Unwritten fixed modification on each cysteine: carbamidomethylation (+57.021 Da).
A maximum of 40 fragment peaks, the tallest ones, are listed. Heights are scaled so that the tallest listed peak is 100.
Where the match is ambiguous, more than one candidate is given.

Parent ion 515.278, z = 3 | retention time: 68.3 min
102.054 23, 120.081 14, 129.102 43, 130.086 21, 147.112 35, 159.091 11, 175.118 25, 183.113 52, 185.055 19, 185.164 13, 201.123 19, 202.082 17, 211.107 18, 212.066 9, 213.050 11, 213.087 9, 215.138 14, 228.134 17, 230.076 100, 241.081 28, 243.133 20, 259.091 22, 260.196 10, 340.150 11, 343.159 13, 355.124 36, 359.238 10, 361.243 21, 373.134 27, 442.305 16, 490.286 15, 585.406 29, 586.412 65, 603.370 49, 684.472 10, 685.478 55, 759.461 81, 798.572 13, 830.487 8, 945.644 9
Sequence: EVEENLAGVIETLK [0.99]
Mods: none
Calculated mass: 1542.8141 Da
Backbone bonds with an ion: 6 of 13
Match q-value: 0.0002
Order not shown by the fragments: E1-A7, G8-V9
Matched peaks:
  102.054 a1+
  129.102 y1-H2O+
  130.086 y1-NH3+
  147.112 y1+
  201.123 a2+
  211.107 b2-H2O+
  228.134 AGV internal
  260.196 y2+
  340.150 b3-H2O+
  355.124 EEN-H2O internal
  361.243 y3+
  373.134 EEN internal
  490.286 y4+
  603.370 y5+
  759.461 y7+

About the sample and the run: Sample details: material: cell pellet. Proteins were cut into peptides with trypsin. Recorded on Q Exactive.